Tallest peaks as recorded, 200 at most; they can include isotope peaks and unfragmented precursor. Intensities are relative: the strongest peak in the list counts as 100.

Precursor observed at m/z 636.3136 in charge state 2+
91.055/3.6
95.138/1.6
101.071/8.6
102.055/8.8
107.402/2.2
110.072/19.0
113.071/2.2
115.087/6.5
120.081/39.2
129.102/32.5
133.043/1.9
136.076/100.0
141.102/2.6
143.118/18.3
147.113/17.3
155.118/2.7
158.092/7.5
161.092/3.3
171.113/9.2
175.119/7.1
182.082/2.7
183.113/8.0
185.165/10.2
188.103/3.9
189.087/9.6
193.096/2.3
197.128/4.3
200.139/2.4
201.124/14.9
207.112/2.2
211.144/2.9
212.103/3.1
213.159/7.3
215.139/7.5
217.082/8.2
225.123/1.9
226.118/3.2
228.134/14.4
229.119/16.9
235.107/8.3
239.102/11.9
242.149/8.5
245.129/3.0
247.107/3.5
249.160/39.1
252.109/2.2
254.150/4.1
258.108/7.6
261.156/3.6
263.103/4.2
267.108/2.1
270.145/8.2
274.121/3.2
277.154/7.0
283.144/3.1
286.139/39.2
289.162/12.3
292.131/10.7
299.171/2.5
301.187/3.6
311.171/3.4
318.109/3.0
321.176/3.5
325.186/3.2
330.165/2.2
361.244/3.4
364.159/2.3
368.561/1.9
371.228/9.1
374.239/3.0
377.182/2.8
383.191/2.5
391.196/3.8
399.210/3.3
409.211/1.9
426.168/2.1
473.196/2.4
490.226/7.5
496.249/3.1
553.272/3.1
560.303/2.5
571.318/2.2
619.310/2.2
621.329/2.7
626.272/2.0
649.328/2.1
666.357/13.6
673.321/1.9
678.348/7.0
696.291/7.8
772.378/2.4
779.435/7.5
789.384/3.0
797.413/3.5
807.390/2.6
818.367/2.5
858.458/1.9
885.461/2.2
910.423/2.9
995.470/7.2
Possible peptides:
1. YLTSEGMETLK (60%)
Explained peaks: Imm-Y at 136.076, a2 at 249.160, y1-H2O at 129.102, y1 at 147.113, Imm-E at 102.055, y9 at 995.470, y6 at 678.348, b2 at 277.154, y5++ at 311.171, y3 at 361.244, y7-H2O at 789.384, EGM internal at 318.109, y5 at 621.329, y7 at 807.390

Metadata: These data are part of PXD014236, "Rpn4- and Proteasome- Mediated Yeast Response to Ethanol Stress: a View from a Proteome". The sample material stems from Saccharomyces cerevisiae. Digested with trypsin. Data were collected on Q Exactive HF.